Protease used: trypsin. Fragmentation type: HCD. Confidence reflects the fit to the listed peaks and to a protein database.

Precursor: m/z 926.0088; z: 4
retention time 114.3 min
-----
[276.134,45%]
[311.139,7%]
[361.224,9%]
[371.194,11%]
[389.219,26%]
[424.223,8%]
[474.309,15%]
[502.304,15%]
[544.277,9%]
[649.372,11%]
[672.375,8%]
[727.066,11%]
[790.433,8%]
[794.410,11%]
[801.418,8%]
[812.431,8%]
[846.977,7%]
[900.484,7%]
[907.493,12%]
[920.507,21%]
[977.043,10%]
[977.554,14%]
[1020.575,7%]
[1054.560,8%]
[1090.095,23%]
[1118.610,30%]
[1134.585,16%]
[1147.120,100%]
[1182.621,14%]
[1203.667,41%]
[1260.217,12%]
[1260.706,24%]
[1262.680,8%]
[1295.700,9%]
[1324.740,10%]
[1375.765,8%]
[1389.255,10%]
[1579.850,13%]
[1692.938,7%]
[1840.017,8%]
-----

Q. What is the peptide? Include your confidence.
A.
1. GFALLFYLEQLLGGPEIFLGFLKAYVEKFSYK - secure

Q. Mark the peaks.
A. y20^2 at 1147.120, b3 at 276.134, y21^2 at 1203.667, y19^2 at 1118.610, b4 at 389.219, y18^2 at 1090.095, y15^2 at 920.507, y9 at 1134.585, b5 at 502.304, a5 at 474.309, b10 at 1182.621, y13 at 1579.850, y22^2 at 1260.217, internal LEQ at 371.194, b6 at 649.372, y18^3 at 727.066, y16^2 at 977.043, y4 at 544.277, a4 at 361.224, b11 at 1295.700, internal LFY at 424.223, y10 at 1262.680, b7 at 812.431, y15 at 1840.017, y11 at 1375.765, y13^2 at 790.433, y5 at 672.375, y6 at 801.418, b9 at 1054.560, y14^2 at 846.977, internal FY at 311.139, y14 at 1692.938, y7 at 900.484

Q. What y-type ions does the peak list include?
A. y4, y5, y6, y7, y9, y10, y11, y13, y14, y15, y16, y18, y19, y20, y21 and y22.

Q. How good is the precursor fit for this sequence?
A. Calculation gives m/z 926.0072, hence an error of +1.7 ppm.

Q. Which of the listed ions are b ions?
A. b3, b4, b5, b6, b7, b9, b10 and b11.